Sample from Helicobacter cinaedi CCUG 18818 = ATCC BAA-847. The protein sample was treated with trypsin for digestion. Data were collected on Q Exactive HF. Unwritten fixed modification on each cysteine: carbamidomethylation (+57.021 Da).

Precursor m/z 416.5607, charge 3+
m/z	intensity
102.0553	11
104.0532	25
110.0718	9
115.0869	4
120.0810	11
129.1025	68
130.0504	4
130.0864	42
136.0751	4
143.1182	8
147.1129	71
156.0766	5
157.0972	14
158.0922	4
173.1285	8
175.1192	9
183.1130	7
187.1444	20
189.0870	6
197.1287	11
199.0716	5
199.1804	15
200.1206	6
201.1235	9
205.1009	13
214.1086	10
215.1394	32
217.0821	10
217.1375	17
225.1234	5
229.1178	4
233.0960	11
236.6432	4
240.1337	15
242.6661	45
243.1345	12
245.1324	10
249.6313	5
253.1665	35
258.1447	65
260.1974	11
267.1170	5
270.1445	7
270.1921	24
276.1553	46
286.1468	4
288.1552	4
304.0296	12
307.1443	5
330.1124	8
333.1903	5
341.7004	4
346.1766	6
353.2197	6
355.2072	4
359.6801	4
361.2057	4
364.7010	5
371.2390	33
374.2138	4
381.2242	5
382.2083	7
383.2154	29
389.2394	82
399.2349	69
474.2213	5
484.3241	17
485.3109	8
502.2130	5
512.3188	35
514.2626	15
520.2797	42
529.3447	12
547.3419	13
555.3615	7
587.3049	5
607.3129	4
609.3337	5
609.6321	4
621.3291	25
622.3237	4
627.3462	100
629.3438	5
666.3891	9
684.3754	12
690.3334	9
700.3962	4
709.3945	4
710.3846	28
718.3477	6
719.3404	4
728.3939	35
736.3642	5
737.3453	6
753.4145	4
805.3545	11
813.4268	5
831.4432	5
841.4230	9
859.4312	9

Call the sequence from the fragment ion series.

The precursor sits at m/z 416.5607 with charge 3+, so the neutral mass is 1246.660 Da.

y series read C-terminus first; origin at water plus a proton (19.018):
y1 147.1129: +128.0951 = K
y2 276.1553: +129.0424 = E
y3 389.2394: +113.0841 = L/I
y4 520.2797: +131.0403 = M
y5 621.3291: +101.0494 = T
Remaining mass between the last y ion and MH+: 626.34 = a gap, not read here

b ladder from the N-terminus, baseline proton = 1.007:
b2 270.1921: +269.1848 = tentatively L/I + R, order unknown
b3 399.2349: +129.0428 = E
b4 512.3188: +113.0839 = L/I
b5 627.3462: +115.0274 = D
b6 728.3939: +101.0477 = T
b7 859.4312: +131.0373 = M
Mass difference, last b ion to MH+ minus H2O: 370.23 = a gap, not read here

Partial sequence: (269.1848 Da)ELDTMLEK. Leu and Ile weigh the same, so both are written L.

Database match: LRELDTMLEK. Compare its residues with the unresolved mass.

269.1848: LR, 269.185 by calculation
The whole peptide comes to 1246.659 Da, against 1246.660 measured.

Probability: 99%
What each peak is: 627.35 -> b5+, 389.24 -> y3+, 147.11 -> y1+, 399.23 -> b3+, 129.10 -> y1-H2O+, 258.14 -> y2-H2O+, 276.16 -> y2+, 130.09 -> y1-NH3+, 520.28 -> y4+, 253.17 -> b2-NH3+, 512.32 -> b4+, 728.39 -> b6+, 371.24 -> a3+, 215.14 -> EL-CO internal, 710.38 -> b6-H2O+, 621.33 -> y5+, 104.05 -> immonium M, 270.19 -> b2+, 217.14 -> ML-CO internal, 484.32 -> a4+, 514.26 -> RELD internal, 205.10 -> TM-CO internal, 243.13 -> EL internal, 102.06 -> immonium E, 233.10 -> TM internal, 217.08 -> DT internal, 245.13 -> ML internal, 201.12 -> LD-CO internal, 841.42 -> b7-H2O+, 859.43 -> b7+, 382.21 -> b3-NH3+, 718.35 -> y6-H2O+, 189.09 -> DT-CO internal, 346.18 -> TML internal, 200.12 -> b3++, 609.33 -> b5-H2O+, 364.70 -> b6++, 199.07 -> DT-H2O internal, 831.44 -> a7+, 225.12 -> EL-H2O internal, 381.22 -> b3-H2O+, 229.12 -> LD internal, 700.40 -> a6+